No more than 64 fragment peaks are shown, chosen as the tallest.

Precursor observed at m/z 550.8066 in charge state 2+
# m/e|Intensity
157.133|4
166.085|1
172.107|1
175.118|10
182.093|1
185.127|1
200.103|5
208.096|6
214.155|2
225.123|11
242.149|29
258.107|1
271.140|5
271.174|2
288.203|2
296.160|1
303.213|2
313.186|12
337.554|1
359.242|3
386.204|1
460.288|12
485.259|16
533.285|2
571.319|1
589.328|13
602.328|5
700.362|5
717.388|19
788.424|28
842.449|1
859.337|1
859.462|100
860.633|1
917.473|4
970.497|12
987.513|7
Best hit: IQAAQETAVR[Methyl]
How sure: 0.80
Also possible: another sequence or form - 0.20
Observed mass: 1099.599 Da
Fragment ions: y2 = 288.203, y3 = 359.242, y4 = 460.288, y5 = 589.328, y6 = 717.388, y7 = 788.424, y8 = 859.462, y9 = 987.513, b2 = 242.149, b3 = 313.186, y1-NH3 = 172.107, y2-NH3 = 271.174, y5-H2O = 571.319, y6-NH3 = 700.362, y7-NH3²⁺ = 386.204, y9-NH3 = 970.497, y9-H2O²⁺ = 485.259, b2-NH3 = 225.123, b3-NH3 = 296.160, a2 = 214.155, int QA = 200.103, int QE = 258.107, int QAA = 271.140

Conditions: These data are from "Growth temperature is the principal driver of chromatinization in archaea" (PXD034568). Sample conditions: organism: Methanomassiliicoccus luminyensis; strain: DSM 25720; material: cells; extract: whole cell extract; time: 10 days growth. The sample was digested using trypsin. Fragmentation was carried out by HCD, with Q Exactive as the instrument.